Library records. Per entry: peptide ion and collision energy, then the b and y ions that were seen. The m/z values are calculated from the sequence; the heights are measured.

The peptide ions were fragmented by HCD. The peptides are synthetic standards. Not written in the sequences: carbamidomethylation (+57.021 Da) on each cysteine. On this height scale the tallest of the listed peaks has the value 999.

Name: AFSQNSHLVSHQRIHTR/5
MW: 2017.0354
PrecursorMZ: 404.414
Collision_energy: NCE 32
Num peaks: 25
175.119 200 y1
207.116 90 y3++
219.113 80 b2
276.167 30 y2
306.145 10 b3
316.514 40 y7+++
341.709 10 y5++
345.525 30 y8+++
378.548 30 y9+++
405.738 150 y6++
413.226 50 y3
461.929 350 y11+++
474.268 160 y7++
490.939 140 y12+++
517.784 709 y8++
526.310 60 y4
528.954 170 y13+++
567.318 999 y9++
571.640 20 y14+++
600.651 150 y15+++
623.860 919 y10++
682.411 10 y5
692.389 280 y11++
735.905 170 y12++
792.927 150 y13++

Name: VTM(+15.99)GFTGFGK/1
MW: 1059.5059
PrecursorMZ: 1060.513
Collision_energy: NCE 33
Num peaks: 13
201.123 40 b2
204.134 220 y2
351.203 260 y3
405.180 120 b4
408.224 859 y4
509.272 999 y5
552.249 60 b5
653.296 50 b6
656.340 200 y6
710.318 110 b7
713.362 490 y7
860.397 150 y8
961.445 80 y9

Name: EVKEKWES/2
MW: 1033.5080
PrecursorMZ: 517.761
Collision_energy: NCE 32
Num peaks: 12
106.050 310 y1
229.118 80 b2
235.092 120 y2
403.706 490 y6++
421.172 180 y3
453.240 280 y7++
465.240 340 b7++
486.256 150 b4
549.267 330 y4
678.309 500 y5
800.430 120 b6
806.404 999 y6

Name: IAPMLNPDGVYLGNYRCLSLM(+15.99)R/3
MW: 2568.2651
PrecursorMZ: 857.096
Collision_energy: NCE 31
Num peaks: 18
175.119 90 y1
185.128 90 b2
282.181 70 b3
413.222 70 b4
526.306 40 b5
640.349 50 b6
643.311 50 y10++
699.853 30 y11++
781.384 100 y12++
852.428 20 b8
859.429 330 y14++
916.943 60 y15++
965.469 999 y16++
1022.491 430 y17++
1079.033 350 y18++
1144.553 130 y19++
1193.079 190 y20++
1398.698 20 y11

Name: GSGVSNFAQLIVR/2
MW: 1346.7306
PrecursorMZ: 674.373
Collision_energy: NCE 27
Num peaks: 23
145.061 20 b2
175.119 140 y1
202.082 120 b3
274.187 220 y2
301.151 200 b4
387.271 180 y3
388.183 60 b5
500.355 180 y4
502.226 20 b6
524.301 30 y9++
573.835 20 y10++
602.346 20 y11++
628.414 310 y5
649.294 50 b7
699.451 749 y6
720.331 20 b8
846.520 350 y7
848.390 10 b9
960.562 330 y8
1047.595 999 y9
1074.558 20 b11
1146.663 20 y10
1203.684 20 y11